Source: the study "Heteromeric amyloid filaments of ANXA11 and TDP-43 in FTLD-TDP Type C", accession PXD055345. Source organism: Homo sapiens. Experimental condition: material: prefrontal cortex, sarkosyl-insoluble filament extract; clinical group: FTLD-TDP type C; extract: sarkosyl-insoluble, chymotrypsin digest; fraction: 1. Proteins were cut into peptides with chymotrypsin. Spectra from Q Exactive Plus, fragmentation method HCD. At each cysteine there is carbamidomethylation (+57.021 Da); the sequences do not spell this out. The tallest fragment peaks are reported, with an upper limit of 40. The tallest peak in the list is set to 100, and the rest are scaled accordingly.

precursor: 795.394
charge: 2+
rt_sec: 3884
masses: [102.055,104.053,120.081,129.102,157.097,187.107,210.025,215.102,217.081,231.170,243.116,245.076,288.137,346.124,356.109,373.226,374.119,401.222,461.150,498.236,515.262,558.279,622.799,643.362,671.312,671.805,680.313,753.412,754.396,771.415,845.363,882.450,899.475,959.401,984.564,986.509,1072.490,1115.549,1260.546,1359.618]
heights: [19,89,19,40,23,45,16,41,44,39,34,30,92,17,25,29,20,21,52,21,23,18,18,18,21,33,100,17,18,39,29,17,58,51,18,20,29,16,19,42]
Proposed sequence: VGMLNKQQSEEDVL
Probability: 0.99
Modified residues: none
Formula: C66H112N18O25S
Backbone bonds with an ion: 11 of 13
From protein: CUGBP Elav-like family member 5 (CELF5, Q8N6W0)
Location: 138-151
Neutral mass: 1588.773 Da
Order taken from the database: V1-G2, V13-L14
Identified fragments:
- b12++, 680.31
- b3, 288.14
- Imm-M, 104.05
- b8, 899.48
- SEED internal, 461.15
- DV-CO internal, 187.11
- SE internal, 217.08
- b12, 1359.62
- DV internal, 215.10
- a2, 129.10
- b7, 771.42
- y2, 231.17
- b12-NH3++, 671.81
- ED internal, 245.08
- a4, 373.23
- EED-H2O internal, 356.11
- b2, 157.10
- b5, 515.26
- b4, 401.22
- b5-NH3, 498.24
- b12-H2O++, 671.31
- EED internal, 374.12
- b9, 986.51
- Imm-E, 102.06
- b10++, 558.28
- b6, 643.36
- b11++, 622.80
- b7-NH3, 754.40
- b7-H2O, 753.41
- SEE internal, 346.12
- b8-NH3, 882.45
- b10, 1115.55